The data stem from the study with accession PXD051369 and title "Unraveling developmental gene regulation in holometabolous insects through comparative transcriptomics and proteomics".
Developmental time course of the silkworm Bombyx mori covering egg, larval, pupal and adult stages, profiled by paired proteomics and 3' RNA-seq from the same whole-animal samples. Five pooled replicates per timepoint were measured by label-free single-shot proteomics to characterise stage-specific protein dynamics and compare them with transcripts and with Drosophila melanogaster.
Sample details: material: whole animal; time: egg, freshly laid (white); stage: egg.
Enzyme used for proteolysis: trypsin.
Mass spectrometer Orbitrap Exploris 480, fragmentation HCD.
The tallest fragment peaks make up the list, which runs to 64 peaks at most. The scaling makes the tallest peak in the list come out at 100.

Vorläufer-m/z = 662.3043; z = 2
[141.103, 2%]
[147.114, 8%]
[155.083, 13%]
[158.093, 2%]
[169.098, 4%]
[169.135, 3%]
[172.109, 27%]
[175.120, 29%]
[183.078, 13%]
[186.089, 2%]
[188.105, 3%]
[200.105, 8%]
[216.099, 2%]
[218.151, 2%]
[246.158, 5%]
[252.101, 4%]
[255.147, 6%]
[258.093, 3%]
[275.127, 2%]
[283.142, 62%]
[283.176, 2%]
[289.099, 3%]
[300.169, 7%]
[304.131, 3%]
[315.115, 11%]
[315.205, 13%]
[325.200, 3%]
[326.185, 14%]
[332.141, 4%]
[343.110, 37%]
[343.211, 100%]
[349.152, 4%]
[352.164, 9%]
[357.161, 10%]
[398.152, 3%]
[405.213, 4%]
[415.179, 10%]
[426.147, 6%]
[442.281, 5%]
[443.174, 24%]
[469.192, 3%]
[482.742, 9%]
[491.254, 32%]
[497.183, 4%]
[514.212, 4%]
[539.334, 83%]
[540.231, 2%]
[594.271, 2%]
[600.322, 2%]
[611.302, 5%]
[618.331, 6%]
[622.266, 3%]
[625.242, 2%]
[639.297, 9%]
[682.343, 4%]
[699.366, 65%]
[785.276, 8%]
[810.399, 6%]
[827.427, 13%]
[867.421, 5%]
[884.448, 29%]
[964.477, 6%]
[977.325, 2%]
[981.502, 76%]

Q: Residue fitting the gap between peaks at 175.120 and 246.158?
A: The interval measures 71.038 and matches alanine (A), residue mass 71.037.

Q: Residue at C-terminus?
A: Arginine, i.e. R.

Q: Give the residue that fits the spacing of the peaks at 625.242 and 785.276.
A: Here the gap is 160.034, a match for cysteine (C) with carbamidomethylation with its residue mass of 160.031.

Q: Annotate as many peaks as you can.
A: y1+ (175.120); y2+ (246.158); y3+ (343.211); y4+ (442.281); y5+ (539.334); y6+ (699.366); y7+ (827.427); y8+ (884.448); y9+ (981.502); y9++ (491.254); b2+ (183.078); b3+ (343.110); b5+ (497.183); b6+ (625.242); b7+ (785.276); y1-NH3+ (158.093); y3-H2O+ (325.200); y3-NH3+ (326.185); y6-NH3+ (682.343); y7-NH3+ (810.399); y8-NH3+ (867.421); y9-NH3+ (964.477); y9-NH3++ (482.742); a2+ (155.083); a3+ (315.115); a5+ (469.192); internal PA-CO (141.103); internal PA (169.098); internal GQ (186.089); internal C(+57.02)P (258.093); internal PGQ (283.142); internal QC(+57.02) (289.099); internal C(+57.02)PV (357.161); internal C(+57.02)PGQ (443.174); internal PGQC(+57.02)P (540.231); internal PGQC(+57.02)PV (639.297)

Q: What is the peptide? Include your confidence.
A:
  (-17.03)-QAC(+57.02)PGQC(+57.02)PVPAR (0.99)

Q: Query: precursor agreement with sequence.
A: By calculation the m/z is 662.3003, which means an error of +6.1 ppm.

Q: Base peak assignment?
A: It is y3+ at m/z 343.211: the last 3 residues (PAR), charge 1+.